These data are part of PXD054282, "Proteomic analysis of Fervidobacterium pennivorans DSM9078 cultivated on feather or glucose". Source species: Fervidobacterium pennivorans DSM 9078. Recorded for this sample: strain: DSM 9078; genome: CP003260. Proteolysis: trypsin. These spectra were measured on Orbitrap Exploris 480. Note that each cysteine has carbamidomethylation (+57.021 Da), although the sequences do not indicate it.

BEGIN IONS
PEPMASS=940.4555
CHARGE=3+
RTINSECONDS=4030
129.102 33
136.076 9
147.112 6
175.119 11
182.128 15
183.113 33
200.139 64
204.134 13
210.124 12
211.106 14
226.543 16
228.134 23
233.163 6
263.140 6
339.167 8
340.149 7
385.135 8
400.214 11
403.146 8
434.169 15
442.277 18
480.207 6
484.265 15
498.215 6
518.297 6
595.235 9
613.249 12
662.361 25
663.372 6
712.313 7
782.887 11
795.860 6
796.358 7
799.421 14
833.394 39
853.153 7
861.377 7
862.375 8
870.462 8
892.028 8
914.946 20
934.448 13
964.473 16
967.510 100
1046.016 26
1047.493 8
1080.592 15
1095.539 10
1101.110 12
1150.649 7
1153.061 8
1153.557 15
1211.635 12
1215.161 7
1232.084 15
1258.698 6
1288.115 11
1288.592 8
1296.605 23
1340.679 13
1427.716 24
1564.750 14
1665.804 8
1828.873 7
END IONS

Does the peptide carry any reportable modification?
None to report.

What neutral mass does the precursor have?
With 1.00728 as the proton mass, (m/z − 1.00728) × 3 = 2818.345 Da.

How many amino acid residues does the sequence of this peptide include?
Its length is 25 residues.

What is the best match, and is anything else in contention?
QVEGTDVYVYTHSEMLPAHGYPGLR, probability 0.99

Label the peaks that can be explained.
| m/z | ion |
|---|---|
| 967.510 | y(9) |
| 200.139 | a(2) |
| 1046.016 | y(18)^2 |
| 662.361 | y(6) |
| 1427.716 | y(13) |
| 1296.605 | y(23)^2 |
| 228.134 | b(2) |
| 914.946 | y(16)^2 |
| 442.277 | y(4) |
| 964.473 | y(17)^2 |
| 1080.592 | y(10) |
| 1153.557 | y(20)^2 M+1 |
| 1232.084 | y(22)^2 |
| 484.265 | y(9)^2 |
| 1564.750 | y(14) |
| 799.421 | y(7) |
| 211.106 | b(2)-NH3 |
| 934.448 | precursor-H2O^3 |
| 1340.679 | y(12) |
| 1211.635 | y(11) |
| 613.249 | b(6)-NH3 |
| 210.124 | b(2)-H2O |
| 782.887 | y(14)^2 |
| 400.214 | y(7)^2 |
| 175.119 | y(1) |
| 1288.115 | y(23)-NH3^2 |
| 1095.539 | y(19)^2 |
| 136.076 | immonium Y |
| 1665.804 | y(15) |
| 870.462 | y(8) |
| 1153.061 | y(20)^2 |
| 403.146 | int(EGTD) |
| 339.167 | b(3)-H2O |
| 340.149 | b(3)-NH3 |
| 861.377 | b(15)-H2O^2 |
| 712.313 | b(7)-NH3 |
| 1828.873 | y(16) |
| 796.358 | b(14)-NH3^2 |
| 795.860 | b(14)-H2O^2 |
| 498.215 | b(5)-NH3 |
| 263.140 | int(VY) |

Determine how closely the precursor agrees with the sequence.
Compared with the calculated m/z (940.4534), the error amounts to +2.2 ppm.

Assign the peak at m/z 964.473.
m/z 964.473 is due to y(17)^2, that is, the last 17 residues (VYTHSEMLPAHGYPGLR), charge 2+.